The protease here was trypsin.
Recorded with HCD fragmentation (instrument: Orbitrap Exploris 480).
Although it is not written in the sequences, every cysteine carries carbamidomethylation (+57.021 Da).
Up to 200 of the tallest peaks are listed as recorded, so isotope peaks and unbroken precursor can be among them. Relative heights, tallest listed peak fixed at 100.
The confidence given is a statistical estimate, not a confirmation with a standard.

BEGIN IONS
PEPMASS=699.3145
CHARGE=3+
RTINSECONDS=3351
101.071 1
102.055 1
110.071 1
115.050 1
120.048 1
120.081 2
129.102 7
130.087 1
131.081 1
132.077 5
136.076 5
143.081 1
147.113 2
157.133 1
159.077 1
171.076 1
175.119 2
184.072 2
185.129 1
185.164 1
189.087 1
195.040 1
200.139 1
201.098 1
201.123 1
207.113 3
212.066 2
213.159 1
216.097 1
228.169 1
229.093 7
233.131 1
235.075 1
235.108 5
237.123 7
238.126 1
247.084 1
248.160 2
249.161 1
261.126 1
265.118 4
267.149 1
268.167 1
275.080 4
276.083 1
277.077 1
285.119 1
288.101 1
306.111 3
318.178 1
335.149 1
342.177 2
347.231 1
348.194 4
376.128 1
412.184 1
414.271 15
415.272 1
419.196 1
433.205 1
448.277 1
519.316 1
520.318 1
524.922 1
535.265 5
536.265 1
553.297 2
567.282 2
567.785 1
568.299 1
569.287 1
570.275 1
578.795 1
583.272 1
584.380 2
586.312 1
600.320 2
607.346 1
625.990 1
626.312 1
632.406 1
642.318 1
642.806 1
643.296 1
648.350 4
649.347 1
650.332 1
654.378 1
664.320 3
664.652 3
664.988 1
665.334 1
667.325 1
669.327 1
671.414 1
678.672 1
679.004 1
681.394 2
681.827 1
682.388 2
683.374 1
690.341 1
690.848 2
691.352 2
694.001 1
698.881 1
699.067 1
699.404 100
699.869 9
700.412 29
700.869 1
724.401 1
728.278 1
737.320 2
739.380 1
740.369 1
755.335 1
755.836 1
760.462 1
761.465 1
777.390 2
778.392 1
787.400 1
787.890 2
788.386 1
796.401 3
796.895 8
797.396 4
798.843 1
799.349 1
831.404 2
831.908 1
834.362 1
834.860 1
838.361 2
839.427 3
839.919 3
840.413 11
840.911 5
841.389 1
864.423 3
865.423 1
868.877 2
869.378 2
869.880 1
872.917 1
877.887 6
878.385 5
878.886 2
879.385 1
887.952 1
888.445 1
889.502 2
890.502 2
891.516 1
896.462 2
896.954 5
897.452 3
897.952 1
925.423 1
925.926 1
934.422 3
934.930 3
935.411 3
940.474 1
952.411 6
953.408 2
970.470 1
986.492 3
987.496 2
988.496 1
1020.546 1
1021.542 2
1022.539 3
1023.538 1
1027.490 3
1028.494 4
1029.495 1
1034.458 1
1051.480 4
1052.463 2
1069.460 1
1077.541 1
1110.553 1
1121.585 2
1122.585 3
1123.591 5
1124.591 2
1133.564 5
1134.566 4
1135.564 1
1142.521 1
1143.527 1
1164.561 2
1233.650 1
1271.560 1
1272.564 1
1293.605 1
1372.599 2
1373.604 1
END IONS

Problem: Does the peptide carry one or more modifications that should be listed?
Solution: None.

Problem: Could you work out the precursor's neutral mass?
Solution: Applying (m/z − 1.00728) × 3 yields 2094.922 Da.

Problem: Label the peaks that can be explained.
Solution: E immonium 102.055; H immonium 110.071; Y immonium 136.076; y1 175.119; a2 201.098; b2-NH3 212.066; b2 229.093; y2 335.149; b3 342.177; b4-NH3 412.184; y4 535.265; y4 isotope 536.265; y5 648.350; y5 isotope 649.347; y12 2+ 755.335; y12 2+ isotope 755.836; y6 777.390; y6 isotope 778.392; y13 2+ 798.843; y13 2+ isotope 799.349; y14 2+ 834.362; y14 2+ isotope 834.860; y7 864.423; y7 isotope 865.423; y15-H2O 2+ 868.877; y15-H2O 2+ isotope 869.378; y15-H2O 2+ 2nd isotope 869.880; y15 2+ 877.887; y15 2+ isotope 878.385; y15 2+ 2nd isotope 878.886; y15 2+ 3rd isotope 879.385; y16-H2O 2+ 925.423; y16-H2O 2+ isotope 925.926; y16 2+ 934.422; y16 2+ isotope 934.930; b17-H2O 2+ 952.411; y8 1027.490; b10 1069.460; y9 1142.521; y9 isotope 1143.527; y10 1271.560; y10 isotope 1272.564; y11 1372.599; y11 isotope 1373.604

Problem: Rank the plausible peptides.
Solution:
1. NNISASHTEDYSELSLCR [99%]
Likely interfering peptide: NCTMEQLATVTK, charge 2, m/z 698.33; its peaks: y1 147.113; y2 248.160; b2 275.080; y3 347.231; b3 376.128; y4 448.277; y5 519.316; y8 889.502; y10 1121.585